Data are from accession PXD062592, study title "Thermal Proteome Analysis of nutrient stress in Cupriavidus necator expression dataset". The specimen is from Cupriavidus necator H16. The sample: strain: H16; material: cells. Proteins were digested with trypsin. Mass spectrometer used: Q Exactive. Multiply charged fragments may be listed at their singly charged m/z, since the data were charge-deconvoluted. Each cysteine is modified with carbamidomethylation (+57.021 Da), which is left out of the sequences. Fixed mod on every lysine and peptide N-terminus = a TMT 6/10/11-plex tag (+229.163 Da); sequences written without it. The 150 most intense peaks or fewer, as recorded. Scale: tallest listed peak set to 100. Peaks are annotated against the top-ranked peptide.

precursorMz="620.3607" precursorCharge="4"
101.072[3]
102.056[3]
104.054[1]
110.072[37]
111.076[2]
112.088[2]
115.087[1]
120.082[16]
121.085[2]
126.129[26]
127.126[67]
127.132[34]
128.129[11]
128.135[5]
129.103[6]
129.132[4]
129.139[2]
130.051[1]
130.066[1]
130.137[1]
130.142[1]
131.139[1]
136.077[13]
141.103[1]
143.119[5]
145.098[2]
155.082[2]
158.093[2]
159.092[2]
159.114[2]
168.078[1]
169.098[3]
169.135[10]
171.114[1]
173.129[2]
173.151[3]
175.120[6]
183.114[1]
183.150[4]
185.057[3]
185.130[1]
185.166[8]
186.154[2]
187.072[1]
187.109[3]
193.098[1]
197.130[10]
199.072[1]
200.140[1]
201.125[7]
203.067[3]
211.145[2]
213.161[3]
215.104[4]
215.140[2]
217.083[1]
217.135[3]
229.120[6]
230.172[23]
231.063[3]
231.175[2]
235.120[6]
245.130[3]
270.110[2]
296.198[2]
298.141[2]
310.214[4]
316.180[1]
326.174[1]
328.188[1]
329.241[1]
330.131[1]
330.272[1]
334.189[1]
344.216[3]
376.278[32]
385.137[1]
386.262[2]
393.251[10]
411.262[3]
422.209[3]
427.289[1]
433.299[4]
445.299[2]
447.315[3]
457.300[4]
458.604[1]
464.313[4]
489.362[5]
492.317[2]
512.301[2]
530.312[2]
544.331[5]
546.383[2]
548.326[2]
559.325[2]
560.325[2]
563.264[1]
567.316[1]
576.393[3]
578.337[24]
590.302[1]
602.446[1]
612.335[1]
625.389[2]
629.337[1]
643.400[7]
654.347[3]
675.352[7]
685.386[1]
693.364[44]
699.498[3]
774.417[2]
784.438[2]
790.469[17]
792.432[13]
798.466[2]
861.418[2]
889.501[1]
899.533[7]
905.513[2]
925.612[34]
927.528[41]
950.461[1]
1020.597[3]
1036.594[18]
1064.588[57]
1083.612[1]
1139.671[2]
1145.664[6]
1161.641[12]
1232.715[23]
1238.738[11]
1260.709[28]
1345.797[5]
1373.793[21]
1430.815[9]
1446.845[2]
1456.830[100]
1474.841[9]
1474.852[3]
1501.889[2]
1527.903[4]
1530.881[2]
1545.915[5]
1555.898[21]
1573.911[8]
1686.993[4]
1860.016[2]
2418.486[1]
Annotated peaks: 376.278 y(1), 578.337 y(3), 693.364 y(4), 792.432 y(5), 905.513 y(6), 344.216 b(1), 457.300 b(2), 544.331 b(3), 643.400 b(4), 790.469 b(5), 927.528 b(6), 1064.588 b(7), 1161.641 b(8), 1260.709 b(9), 1373.793 b(10), 458.604 b(10) 3+, 1474.841 b(11), 1573.911 b(12), 1686.993 b(13), 445.299 y(2)-H2O, 560.325 y(3)-H2O, 675.352 y(4)-H2O, 774.417 y(5)-H2O, 625.389 b(4)-H2O, 1456.830 b(11)-H2O, 1555.898 b(12)-H2O, 899.533 a(6), 1036.594 a(7), 1232.715 a(9), 1345.797 a(10), 1446.845 a(11), 1545.915 a(12), 159.114 SV-CO internal, 169.098 SV-H2O internal, 169.135 PV-CO internal, 173.129 LS-CO internal, 183.114 LS-H2O internal, 185.057 DS-H2O internal, 185.166 VL-CO internal, 187.109 SV internal, 197.130 PV internal, 201.125 LS internal, 203.067 DS internal, 213.161 VL internal, 215.104 VD internal, 215.140 LT internal, 231.063 DD internal, 235.120 HP internal, 310.214 PVL internal, 328.188 LVD internal, 330.131 VDD internal, 334.189 HPV internal, 411.262 PVLT internal, 110.072 imm. H, 120.082 imm. F, 230.172 tag ion, 126.129 reporter ion, 127.126 reporter ion, 127.132 reporter ion, 128.129 reporter ion, 128.135 reporter ion, 129.132 reporter ion, 129.139 reporter ion, 130.137 reporter ion, 130.142 reporter ion, 131.139 reporter ion, 111.076 imm. H iso1, 121.085 imm. F iso1, 231.175 tag ion iso1
Match: NLSVFHHPVLTVLVDDSK (0.99)
Chemical formula: C108[13C]8H186N26[15N]2O31
Calculated mass: 2477.4048 Da
Precursor error: +3.6 ppm
Intensity explained: 77%
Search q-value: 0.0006
From protein: Response regulator containing an atypical phosphorylation pocket (H16_A3132, Q0K714)
Protein positions: 9-26
Taxon: Cupriavidus necator
Order not fixed by the main ion series: D16-S17